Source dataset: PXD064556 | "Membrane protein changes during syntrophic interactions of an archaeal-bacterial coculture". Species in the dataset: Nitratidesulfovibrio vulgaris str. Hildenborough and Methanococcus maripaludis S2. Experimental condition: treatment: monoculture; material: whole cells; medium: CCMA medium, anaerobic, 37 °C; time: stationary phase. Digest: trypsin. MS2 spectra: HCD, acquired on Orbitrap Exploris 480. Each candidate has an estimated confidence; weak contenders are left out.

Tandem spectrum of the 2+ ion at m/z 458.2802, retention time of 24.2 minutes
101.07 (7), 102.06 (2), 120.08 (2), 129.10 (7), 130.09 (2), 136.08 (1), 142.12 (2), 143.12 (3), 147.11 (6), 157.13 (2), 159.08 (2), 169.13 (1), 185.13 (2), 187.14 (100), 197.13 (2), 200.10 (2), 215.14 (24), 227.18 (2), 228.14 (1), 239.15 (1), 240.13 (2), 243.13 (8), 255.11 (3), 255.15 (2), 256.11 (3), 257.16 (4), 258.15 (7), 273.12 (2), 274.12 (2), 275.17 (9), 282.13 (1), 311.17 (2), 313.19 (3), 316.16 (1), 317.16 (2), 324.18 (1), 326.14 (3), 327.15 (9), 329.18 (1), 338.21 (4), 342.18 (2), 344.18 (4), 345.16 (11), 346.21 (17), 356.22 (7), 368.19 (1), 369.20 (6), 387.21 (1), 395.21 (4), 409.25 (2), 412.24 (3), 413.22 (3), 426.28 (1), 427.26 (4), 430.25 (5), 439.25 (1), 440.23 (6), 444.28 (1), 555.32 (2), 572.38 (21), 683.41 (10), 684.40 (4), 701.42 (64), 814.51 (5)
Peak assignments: 147.11: y1 +K, 275.17: y2 +Q, 346.21: y3 +A, 572.38: y5 +LL, 701.42: y6 +E, 814.51: y7 +L, 215.14: b2 +TL, 344.18: b3 +E, 129.10: y1-H2O, 130.09: y1-NH3, 257.16: y2-H2O, 258.15: y2-NH3, 329.18: y3-NH3, 683.41: y6-H2O, 197.13: b2-H2O, 439.25: b4-H2O, 187.14: a2, 157.13: internal-LA-CO, 185.13: internal-LA, 200.10: internal-AQ, 227.18: internal-LL, 243.13: internal-LE, 313.19: internal-LAQ, 338.21: internal-LEL-H2O, 356.22: internal-LEL, 427.26: internal-ELLA, 101.07: immonium Q, 102.06: immonium E
Interpretation: TLELLAQK, very high, 99%
Formula: C41H74N10O13; Error: +2.4 ppm; Share of listed intensity explained: 77%; Bonds covered: 6 of 7; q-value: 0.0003; Organism: Methanococcus maripaludis; Neutral mass: 914.546 Da